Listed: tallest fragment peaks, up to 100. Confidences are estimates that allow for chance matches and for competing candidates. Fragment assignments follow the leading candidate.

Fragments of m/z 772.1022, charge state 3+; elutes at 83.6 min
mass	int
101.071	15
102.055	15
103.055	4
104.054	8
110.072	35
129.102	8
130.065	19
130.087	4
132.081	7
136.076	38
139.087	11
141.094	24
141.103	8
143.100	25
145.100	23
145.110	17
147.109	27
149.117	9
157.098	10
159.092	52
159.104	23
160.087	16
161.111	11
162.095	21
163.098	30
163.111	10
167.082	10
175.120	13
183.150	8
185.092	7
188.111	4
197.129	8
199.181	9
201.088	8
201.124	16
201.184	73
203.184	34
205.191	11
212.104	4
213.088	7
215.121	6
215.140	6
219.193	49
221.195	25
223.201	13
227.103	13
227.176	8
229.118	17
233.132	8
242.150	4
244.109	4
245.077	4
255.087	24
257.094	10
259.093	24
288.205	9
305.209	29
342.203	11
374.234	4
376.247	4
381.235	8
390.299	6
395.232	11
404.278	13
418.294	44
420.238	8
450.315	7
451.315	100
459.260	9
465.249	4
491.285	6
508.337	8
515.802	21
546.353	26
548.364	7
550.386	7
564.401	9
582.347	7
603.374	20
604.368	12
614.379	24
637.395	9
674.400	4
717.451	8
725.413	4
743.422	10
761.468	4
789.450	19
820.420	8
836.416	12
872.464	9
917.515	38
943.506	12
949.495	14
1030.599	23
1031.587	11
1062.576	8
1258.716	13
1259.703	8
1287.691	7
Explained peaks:
- 451.315: y1 +K(itraq8)
- 614.379: y2 +Y
- 743.422: y3 +E
- 872.464: y4 +E
- 943.506: y5 +A
- 418.294: b1 +(itraq8)-L
- 546.353: b2 +Q
- 603.374: b3 +G
- 789.450: b4 +W
- 917.515: b5 +Q
- 1030.599: b6 +L
- 1258.716: b8 +ID
- 725.413: y3-H2O
- 390.299: a1
- 342.203: int LID
- 101.071: immonium Q
- 102.055: immonium E
- 136.076: immonium Y
- 159.092: immonium W
- 305.209: intact tag
Candidate: (itraq8)-LQGWQLIDLAEEYK(itraq8)
Probability correct: 99%
Alternatives: n/a
Formula: C93[13C]14H168N24[15N]2O30 | Backbone bonds with an ion: 12 of 13 | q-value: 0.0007 | Protein match: Phosphatidylinositol-3,5-bisphosphate 3-phosphatase MTMR6 (MTMR6, Q9Y217) | Residues: 122-135

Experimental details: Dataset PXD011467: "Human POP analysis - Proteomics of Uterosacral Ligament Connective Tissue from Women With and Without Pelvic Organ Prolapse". The sample comes from Homo sapiens. Sample details: material: uterosacral ligament connective tissue. Enzyme used for proteolysis: trypsin. Acquisition instrument: Q Exactive.